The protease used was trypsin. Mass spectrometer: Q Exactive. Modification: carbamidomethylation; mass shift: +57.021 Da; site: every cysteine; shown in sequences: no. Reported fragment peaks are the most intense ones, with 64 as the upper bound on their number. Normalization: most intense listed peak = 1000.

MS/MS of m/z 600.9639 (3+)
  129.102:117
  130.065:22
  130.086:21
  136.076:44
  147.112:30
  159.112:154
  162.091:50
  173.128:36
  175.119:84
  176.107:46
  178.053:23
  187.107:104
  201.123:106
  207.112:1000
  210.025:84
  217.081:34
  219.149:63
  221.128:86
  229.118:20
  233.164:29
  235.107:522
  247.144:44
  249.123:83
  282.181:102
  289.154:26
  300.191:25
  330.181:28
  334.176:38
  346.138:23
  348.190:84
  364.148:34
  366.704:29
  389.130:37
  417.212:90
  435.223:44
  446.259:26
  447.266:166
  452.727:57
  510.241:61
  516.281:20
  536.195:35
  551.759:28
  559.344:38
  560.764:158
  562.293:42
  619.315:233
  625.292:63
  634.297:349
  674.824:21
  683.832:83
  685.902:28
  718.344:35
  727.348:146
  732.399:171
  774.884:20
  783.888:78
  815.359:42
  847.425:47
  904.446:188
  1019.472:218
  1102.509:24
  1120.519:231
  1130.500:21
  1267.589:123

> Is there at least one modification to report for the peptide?
No, there is none to report.

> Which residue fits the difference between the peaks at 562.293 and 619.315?
The observed gap, 57.022, agrees with the residue mass of glycine (G), 57.021.

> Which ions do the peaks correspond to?
175.119 y1 +R, 447.266 y4 +SGK, 562.293 y5 +D, 619.315 y6 +G, 732.399 y7 +L, 366.704 y7(2+), 847.425 y8 +D, 904.446 y9 +G, 452.727 y9(2+), 1019.472 y10 +D, 510.241 y10(2+), 1120.519 y11 +T, 560.764 y11(2+), 1267.589 y12 +F, 634.297 y12(2+), 683.832 y13(2+) +V, 727.348 y14(2+) +S, 783.888 y15(2+) +L, 235.107 b2 +SF, 348.190 b3 +L, 435.223 b4 +S, 1102.509 y11-18, 551.759 y11-18(2+), 625.292 y12-18(2+), 674.824 y13-18(2+), 718.344 y14-18(2+), 774.884 y15-18(2+), 330.181 b3-18, 417.212 b4-18, 516.281 b5-18, 207.112 a2, 159.112 SV-28 internal, 173.128 LS-28 internal, 187.107 SV internal, 201.123 LS internal, 217.081 TD internal, 219.149 VF-28 internal, 221.128 FT-28 internal, 229.118 DL internal, 247.144 VF internal, 249.123 FT internal, 282.181 LSV-18 internal, 300.191 LSV internal, 334.176 SVF internal, 346.138 FTD-18 internal, 364.148 FTD internal, 389.130 TDGD internal

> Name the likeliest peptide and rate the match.
SFLSVFTDGDLGDSGKR
Assignment confidence: firm

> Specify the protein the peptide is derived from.
Clustered mitochondria protein homolog (CLUH, O75153, Homo sapiens), residues 157 to 173; number of other genes with the same peptide: 1.

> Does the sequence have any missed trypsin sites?
1, namely after K16.

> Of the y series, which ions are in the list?
y1, y4, y5, y6, y7, y8, y9, y10, y11, y12, y13, y14 and y15.

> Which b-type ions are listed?
b2, b3 and b4.